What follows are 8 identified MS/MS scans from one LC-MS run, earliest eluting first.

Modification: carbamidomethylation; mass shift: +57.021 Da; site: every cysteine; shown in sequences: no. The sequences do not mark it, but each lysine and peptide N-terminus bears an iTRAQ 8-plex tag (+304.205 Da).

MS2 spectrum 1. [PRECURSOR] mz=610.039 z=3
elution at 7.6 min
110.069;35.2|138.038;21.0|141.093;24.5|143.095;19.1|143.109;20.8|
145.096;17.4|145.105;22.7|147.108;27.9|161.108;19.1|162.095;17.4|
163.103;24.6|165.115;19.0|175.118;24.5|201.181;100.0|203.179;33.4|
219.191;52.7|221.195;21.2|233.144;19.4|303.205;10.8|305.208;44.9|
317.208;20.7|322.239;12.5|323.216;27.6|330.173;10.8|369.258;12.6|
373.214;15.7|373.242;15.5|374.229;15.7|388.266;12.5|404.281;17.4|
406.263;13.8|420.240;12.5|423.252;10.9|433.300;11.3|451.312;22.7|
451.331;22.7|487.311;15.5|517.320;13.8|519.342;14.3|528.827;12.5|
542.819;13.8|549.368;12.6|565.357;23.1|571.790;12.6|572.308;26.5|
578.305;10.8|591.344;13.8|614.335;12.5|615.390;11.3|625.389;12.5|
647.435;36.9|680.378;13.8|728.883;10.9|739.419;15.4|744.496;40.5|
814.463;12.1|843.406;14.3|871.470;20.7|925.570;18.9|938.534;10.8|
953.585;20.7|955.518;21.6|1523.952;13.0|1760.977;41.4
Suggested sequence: KSEMPPVK (0.90)
Modified residues: only the fixed ones | Calculated mass: 1827.1056 Da | Intensity explained: 12% | Neutral mass: 1827.095 Da | Order not shown by the fragments: S2-E3, P6-V7
Ion assignments: 451.312 (y1), 647.435 (y3), 744.496 (y4), 369.258 (b1++), 953.585 (b3), 542.819 (b4++), 591.344 (b5++)

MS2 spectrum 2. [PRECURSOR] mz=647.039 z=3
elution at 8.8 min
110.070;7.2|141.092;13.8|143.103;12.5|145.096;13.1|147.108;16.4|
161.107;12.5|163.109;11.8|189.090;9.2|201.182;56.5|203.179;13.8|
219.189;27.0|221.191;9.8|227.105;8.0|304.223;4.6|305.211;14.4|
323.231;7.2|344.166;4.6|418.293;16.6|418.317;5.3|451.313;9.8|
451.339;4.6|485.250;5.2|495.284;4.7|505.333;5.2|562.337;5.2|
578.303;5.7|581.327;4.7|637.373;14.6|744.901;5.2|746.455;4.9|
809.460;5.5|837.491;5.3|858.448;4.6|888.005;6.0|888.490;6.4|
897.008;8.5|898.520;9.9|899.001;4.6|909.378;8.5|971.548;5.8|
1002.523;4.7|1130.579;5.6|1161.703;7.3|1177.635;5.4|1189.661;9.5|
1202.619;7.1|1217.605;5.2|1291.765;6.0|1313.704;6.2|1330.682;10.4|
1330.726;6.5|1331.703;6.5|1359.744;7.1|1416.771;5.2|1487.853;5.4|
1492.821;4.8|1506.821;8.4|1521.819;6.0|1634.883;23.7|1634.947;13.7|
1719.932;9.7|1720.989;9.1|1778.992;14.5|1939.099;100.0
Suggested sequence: LSTRPENSLGEK (0.90)
Modified residues: only the fixed ones | Calculated mass: 1938.0996 Da | Intensity explained: 31% | Neutral mass: 1938.095 Da | Order not shown by the fragments: T3-R4, P5-N7
Ion assignments: 451.313 (y1), 637.373 (y3), 837.491 (y5), 1177.635 (y8), 1521.819 (y11), 418.293 (b1), 505.333 (b2), 1189.661 (b8), 1359.744 (b10), 744.901 (b11++), 1416.771 (y10-H2O), 971.548 (b6-NH3), 1939.099 (p), 305.211 (tag ion)

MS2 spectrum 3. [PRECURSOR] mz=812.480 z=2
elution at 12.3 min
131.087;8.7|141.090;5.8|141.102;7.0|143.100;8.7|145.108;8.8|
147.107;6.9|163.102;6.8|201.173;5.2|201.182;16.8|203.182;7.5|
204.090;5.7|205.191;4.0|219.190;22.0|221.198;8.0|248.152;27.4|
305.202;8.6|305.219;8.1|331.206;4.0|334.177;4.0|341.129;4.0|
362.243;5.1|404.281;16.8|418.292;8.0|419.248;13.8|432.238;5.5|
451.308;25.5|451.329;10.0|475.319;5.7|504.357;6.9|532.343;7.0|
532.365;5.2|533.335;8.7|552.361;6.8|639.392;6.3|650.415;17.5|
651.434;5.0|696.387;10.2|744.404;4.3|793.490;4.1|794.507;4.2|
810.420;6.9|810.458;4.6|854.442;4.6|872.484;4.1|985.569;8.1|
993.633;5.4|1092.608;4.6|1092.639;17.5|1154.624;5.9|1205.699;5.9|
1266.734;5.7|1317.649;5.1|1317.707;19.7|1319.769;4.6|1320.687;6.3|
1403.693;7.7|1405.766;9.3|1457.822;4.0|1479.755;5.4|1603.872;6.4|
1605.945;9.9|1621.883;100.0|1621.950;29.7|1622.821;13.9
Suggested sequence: NLPDQISTK (0.90)
Modified residues: only the fixed ones | Calculated mass: 1622.9453 Da | Intensity explained: 13% | Neutral mass: 1622.945 Da | Order not shown by the fragments: P3-D4
Ion assignments: 451.308 (y1), 552.361 (y2), 639.392 (y3), 1092.608 (y7), 1205.699 (y8), 419.248 (b1), 532.343 (b2), 744.404 (b4), 872.484 (b5), 985.569 (b6)

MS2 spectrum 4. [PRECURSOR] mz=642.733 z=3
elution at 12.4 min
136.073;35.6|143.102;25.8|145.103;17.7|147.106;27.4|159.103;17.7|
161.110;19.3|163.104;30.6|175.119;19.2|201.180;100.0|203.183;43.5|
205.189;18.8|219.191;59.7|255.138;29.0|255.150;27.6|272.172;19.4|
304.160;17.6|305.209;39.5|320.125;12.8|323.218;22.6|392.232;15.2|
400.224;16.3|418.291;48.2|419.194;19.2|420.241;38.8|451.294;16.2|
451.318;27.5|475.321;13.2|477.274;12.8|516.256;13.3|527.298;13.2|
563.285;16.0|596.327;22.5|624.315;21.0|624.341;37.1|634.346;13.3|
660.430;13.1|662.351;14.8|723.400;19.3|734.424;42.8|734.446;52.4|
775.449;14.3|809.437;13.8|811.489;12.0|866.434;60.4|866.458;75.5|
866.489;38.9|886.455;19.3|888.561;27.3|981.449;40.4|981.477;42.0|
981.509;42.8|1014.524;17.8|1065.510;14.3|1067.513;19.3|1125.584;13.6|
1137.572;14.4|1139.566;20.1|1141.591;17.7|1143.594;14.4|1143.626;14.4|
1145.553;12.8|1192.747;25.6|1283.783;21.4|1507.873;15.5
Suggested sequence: IGGKLDPADK (0.90)
Modified residues: only the fixed ones | Calculated mass: 1925.1714 Da | Intensity explained: 12% | Neutral mass: 1925.177 Da | Order not shown by the fragments: G3-D6, P7-D9
Ion assignments: 451.318 (y1), 734.424 (y4), 418.291 (b1), 475.321 (b2), 1192.747 (b6), 305.209 (tag ion)

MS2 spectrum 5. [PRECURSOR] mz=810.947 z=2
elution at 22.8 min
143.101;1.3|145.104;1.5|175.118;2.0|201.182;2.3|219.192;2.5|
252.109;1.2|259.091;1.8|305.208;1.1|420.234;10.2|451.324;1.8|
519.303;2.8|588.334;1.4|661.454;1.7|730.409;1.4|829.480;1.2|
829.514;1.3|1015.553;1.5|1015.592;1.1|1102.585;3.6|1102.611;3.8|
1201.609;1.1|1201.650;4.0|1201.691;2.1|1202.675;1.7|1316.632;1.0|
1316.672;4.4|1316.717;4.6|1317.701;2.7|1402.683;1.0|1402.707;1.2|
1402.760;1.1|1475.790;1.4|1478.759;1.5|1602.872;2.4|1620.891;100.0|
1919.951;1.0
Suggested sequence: DVSGEVAAVGASVR (0.90)
Modified residues: only the fixed ones | Calculated mass: 1619.8786 Da | Intensity explained: 17% | Neutral mass: 1619.879 Da | Order not shown by the fragments: G4-E5, A7-V13
Ion assignments: 175.118 (y1), 730.409 (y8), 829.480 (y9), 1015.553 (y11), 1102.585 (y12), 1201.650 (y13), 420.234 (b1), 519.303 (b2), 588.334 (b3-H2O), 305.208 (tag ion)

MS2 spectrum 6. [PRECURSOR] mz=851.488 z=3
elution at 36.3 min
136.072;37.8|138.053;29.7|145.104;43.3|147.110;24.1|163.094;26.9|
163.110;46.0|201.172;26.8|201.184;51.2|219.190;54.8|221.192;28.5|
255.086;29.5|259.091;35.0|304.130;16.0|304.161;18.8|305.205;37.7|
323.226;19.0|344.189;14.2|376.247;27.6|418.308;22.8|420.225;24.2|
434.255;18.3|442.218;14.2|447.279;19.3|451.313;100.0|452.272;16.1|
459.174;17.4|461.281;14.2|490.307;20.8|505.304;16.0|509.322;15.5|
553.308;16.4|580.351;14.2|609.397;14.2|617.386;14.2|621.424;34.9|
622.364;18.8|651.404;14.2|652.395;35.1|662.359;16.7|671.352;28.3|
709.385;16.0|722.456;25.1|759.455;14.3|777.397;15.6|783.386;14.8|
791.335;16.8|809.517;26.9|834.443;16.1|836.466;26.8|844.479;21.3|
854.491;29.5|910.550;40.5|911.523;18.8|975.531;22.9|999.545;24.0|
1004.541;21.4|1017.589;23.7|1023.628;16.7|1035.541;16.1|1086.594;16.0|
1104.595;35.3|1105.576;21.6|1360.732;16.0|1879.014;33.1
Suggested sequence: FTVTTYSPTGVAITSTGIK (0.90)
Modified residues: only the fixed ones | Calculated mass: 2551.4359 Da | Intensity explained: 25% | Neutral mass: 2551.442 Da | Order not shown by the fragments: F1-V3, Y6-S7, P8-A12, S15-T16, G17-I18
Ion assignments: 451.313 (y1), 621.424 (y3), 809.517 (y5), 910.550 (y6), 1023.628 (y7), 652.395 (b3), 854.491 (b5), 1104.595 (b7), 759.455 (y13-H2O++), 836.466 (b5-H2O), 999.545 (b6-H2O), 1086.594 (b7-H2O)

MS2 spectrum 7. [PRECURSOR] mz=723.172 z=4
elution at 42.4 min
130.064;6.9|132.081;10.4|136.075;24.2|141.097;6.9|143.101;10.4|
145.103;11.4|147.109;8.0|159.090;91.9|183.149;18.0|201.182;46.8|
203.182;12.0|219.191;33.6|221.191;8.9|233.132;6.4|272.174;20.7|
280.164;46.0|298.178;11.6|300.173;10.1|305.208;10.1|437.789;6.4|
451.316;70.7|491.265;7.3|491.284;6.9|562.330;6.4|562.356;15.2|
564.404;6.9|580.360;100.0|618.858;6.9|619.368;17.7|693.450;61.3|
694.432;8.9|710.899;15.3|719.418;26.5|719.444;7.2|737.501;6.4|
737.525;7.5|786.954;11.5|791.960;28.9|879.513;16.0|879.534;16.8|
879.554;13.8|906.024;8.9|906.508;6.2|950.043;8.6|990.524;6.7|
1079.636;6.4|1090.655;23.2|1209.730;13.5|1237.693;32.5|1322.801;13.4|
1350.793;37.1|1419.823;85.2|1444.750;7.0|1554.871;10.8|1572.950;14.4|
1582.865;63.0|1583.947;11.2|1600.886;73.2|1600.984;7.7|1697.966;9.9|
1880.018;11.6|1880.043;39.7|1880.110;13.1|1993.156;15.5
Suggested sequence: KHSEFISYPISLWIEK (0.99)
Modified residues: only the fixed ones | Calculated mass: 2888.6568 Da | Intensity explained: 71% | Neutral mass: 2888.659 Da | Order not shown by the fragments: S3-E4, S11-L12
Ion assignments: 451.316 (y1), 580.360 (y2), 693.450 (y3), 879.534 (y4), 1079.636 (y6), 737.525 (b1), 437.789 (b2++), 1090.655 (b4), 1237.693 (b5), 619.368 (b5++), 1350.793 (b6), 719.418 (b7++), 1600.886 (b8), 1697.966 (b9), 906.024 (b10++), 562.356 (y2-H2O), 1419.823 (b7-H2O), 710.899 (b7-NH3++), 1582.865 (b8-H2O), 791.960 (b8-H2O++), 1880.043 (b11-H2O), 1993.156 (b12-H2O), 1322.801 (a6), 272.174 (int LW-CO), 280.164 (int PIS-H2O), 298.178 (int PIS), 300.173 (int LW), 136.075 (imm Y), 159.090 (imm W)

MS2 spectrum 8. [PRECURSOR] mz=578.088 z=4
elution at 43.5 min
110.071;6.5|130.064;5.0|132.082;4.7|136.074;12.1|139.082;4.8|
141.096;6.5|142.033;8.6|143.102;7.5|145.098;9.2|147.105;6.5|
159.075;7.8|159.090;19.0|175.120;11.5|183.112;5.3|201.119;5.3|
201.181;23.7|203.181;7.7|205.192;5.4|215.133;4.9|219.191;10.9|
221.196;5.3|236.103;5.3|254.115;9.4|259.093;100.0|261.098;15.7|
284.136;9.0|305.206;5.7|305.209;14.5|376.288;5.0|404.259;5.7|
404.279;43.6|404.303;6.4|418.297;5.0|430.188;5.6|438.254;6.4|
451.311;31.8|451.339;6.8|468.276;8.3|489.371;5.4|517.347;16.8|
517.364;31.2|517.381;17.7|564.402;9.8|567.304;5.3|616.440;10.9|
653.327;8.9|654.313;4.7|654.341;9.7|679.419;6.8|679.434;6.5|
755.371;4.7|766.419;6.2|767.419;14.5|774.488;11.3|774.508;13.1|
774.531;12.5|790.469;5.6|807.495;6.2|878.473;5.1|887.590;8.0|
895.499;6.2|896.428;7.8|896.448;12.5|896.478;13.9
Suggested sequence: VLVTGLPSSASWQDLK (0.99)
Modified residues: only the fixed ones | Calculated mass: 2308.3252 Da | Intensity explained: 28% | Neutral mass: 2308.323 Da | Order not shown by the fragments: T4-G5, P7-W12
Ion assignments: 451.311 (y1), 564.402 (y2), 679.434 (y3), 807.495 (y4), 404.279 (b1), 517.364 (b2), 616.440 (b3), 774.508 (b5), 887.590 (b6), 790.469 (y4-NH3), 654.341 (y9-H2O++), 376.288 (a1), 489.371 (a2), 159.090 (imm W)

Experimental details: The sample material stems from Arachis hypogaea. Recorded for this sample: run type: fraction series; material: shell; extract: high-pH reversed-phase peptide fraction; itraq channels: mixed treatment conditions. Enzyme: trypsin. Measured on TripleTOF 5600.